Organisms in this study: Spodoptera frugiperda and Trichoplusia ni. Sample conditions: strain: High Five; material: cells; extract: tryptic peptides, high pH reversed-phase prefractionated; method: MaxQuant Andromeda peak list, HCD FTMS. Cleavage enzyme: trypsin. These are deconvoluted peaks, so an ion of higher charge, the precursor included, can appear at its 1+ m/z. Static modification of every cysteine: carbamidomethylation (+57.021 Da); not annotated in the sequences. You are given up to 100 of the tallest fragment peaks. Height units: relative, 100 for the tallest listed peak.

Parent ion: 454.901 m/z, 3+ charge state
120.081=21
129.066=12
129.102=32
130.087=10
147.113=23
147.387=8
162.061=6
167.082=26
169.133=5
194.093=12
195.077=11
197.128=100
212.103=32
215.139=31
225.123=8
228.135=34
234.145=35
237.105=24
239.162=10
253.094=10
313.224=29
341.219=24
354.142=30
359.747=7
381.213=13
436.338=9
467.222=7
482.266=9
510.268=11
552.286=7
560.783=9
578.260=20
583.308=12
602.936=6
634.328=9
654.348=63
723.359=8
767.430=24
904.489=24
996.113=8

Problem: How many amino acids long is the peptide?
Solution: 12 residues.

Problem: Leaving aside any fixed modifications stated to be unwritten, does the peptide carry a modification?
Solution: No.

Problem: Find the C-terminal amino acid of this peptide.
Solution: Lysine, symbol K.

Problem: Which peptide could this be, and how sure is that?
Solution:
#1 EITDHLATTFSK [99%]

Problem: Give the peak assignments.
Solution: y6 at 654.348, y2 at 234.145, y1-H2O at 129.102, a2 at 215.139, int(TDH) at 354.142, y7 at 767.430, y8 at 904.489, y1 at 147.113, Imm-F at 120.081, b5-H2O at 578.260, y3 at 381.213, y5 at 583.308, y9(2+) at 510.268, int(DH) at 253.094, y1-NH3 at 130.087, y10(2+) at 560.783, y4 at 482.266, b2-H2O at 225.123, int(ITDH) at 467.222